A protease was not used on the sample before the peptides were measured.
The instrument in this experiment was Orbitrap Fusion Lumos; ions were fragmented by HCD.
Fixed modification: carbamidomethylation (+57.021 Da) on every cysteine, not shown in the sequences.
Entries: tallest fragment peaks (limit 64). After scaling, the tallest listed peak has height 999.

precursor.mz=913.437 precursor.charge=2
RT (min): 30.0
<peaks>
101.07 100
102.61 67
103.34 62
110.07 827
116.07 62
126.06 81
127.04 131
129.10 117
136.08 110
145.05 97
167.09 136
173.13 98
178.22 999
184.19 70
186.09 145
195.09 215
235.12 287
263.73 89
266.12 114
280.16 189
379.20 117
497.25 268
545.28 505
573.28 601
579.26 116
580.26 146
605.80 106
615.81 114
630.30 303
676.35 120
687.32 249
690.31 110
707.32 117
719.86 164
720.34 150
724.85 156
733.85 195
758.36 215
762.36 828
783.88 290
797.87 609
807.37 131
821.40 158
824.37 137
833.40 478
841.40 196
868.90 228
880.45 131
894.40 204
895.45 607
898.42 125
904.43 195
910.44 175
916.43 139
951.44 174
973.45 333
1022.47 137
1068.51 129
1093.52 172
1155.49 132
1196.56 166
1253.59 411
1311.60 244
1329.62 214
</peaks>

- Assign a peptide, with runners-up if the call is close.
  - [Gln->pyro-Glu]-QPVAGHGGATGGPTGTHGAAAA	99%

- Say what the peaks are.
  762.36 -> b18²⁺, 110.07 -> immonium H, 797.87 -> b19²⁺, 573.28 -> b6, 545.28 -> a6, 833.40 -> b20²⁺, 1253.59 -> y16, 973.45 -> b12, 630.30 -> b7, 497.25 -> y6, 687.32 -> b8, 1311.60 -> b16-H2O, 868.90 -> b21²⁺, 758.36 -> b9, 195.09 -> internal GH, 1329.62 -> b16, 841.40 -> b10-H2O, 733.85 -> b17²⁺, 904.43 -> precursor-H2O²⁺, 280.16 -> a3, 910.44 -> y11, 1196.56 -> y15, 186.09 -> internal GGA, 916.43 -> b11, 167.09 -> internal GH-CO, 1068.51 -> y13, 898.42 -> b11-H2O, 379.20 -> b4, 101.07 -> immonium Q

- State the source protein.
  Dehydrin (LOC123452064, A0A287S8C1, Hordeum vulgare), residues 19 to 40.

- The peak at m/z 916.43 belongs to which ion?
  At m/z 916.43: b11, corresponding to the first 11 residues (QPVAGHGGATG), charge 1+.

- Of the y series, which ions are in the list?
  y6, y11, y13, y15 and y16.

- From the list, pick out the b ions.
  b4, b6, b7, b8, b9, b11, b12, b16, b17, b18, b19, b20 and b21.